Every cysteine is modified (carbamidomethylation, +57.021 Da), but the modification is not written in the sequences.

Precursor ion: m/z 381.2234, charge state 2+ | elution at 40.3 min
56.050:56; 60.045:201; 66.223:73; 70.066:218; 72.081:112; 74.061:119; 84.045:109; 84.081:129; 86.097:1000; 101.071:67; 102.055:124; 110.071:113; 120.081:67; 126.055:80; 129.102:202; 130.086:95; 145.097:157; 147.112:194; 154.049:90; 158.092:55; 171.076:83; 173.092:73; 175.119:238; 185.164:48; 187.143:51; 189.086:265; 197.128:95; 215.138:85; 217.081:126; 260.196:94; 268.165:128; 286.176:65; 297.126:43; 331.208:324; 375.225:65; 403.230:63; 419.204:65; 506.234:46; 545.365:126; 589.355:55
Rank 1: SEATLIK
How sure: low, 50%
Other contenders: TATILDK (very low, 15%); ATTLDLK (very low, 10%); anything else (very low, 25%)
Measured neutral mass: 760.432 Da
What each peak is (first sequence): y1 at 147.112 | y2 at 260.196 | y5 at 545.365 | b2 at 217.081 | y1-H2O at 129.102 | y1-NH3 at 130.086 | a1 at 60.045 | a2 at 189.086 | int. ATL-H2O at 268.165 | int. ATL at 286.176 | imm. T at 74.061 | imm. E-H2O at 84.045 | imm. K-NH3 at 84.081 | imm. L/I at 86.097 | imm. E at 102.055

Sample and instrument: Species of origin: Mus musculus. Enzyme: trypsin. Data acquired on Q Exactive Plus.